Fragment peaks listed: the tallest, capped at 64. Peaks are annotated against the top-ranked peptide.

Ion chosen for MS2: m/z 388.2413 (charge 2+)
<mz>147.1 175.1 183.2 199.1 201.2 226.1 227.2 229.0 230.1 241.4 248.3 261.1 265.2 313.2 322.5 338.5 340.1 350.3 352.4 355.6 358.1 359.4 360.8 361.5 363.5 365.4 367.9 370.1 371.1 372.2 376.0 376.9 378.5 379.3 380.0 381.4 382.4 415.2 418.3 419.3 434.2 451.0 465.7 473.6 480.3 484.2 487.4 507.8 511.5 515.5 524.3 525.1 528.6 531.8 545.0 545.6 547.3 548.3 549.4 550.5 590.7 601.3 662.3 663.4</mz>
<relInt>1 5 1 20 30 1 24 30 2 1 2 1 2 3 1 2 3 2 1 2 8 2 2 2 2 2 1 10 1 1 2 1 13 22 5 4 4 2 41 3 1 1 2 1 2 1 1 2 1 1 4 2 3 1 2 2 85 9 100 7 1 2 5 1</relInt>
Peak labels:
361.5	y3+
418.3	y4+
549.4	y5+
662.3	y6+
227.2	b2+
358.1	b3+
340.1	b3-H2O+
199.1	a2+
601.3	a6+
379.3	parent-H2O++
419.3	y4+ 13C
550.5	y5+ 13C
663.4	y6+ 13C
Interpretation: LLMGITK 99%
Modified residues: none; Calculated monoisotopic mass: 774.4673 Da; Mass error: +0.9 ppm; Share of listed intensity explained: 48%; Backbone bonds with an ion: 4 of 6; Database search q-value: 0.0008; Residues the ladder does not order: I5-K7

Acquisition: Digested with trypsin. Fragment masses are of low resolution, good to about 0.5 m/z.